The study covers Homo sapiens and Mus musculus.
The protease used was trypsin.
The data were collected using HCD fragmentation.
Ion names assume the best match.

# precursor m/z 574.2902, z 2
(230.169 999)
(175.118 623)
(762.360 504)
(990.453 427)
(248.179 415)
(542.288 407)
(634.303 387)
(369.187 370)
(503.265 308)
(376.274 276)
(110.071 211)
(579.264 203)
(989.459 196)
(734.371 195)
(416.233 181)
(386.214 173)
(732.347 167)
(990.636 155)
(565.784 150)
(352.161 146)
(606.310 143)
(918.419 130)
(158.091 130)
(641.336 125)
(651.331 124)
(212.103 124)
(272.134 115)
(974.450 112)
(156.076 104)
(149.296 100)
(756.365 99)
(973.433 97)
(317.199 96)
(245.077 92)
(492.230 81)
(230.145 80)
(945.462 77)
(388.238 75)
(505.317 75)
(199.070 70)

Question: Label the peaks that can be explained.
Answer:
230.17  tag ion
175.12  y1
762.36  b5
634.30  b4
369.19  y3-NH3
503.27  b3
734.37  a5
416.23  b2
386.21  y3
732.35  y6
565.78  parent-NH3++
606.31  a4
158.09  y1-NH3
272.13  y2-NH3
388.24  a2

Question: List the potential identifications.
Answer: [TMT6plex]-GESMQPNR
Chance of being right: 95%
Competing matches: nothing close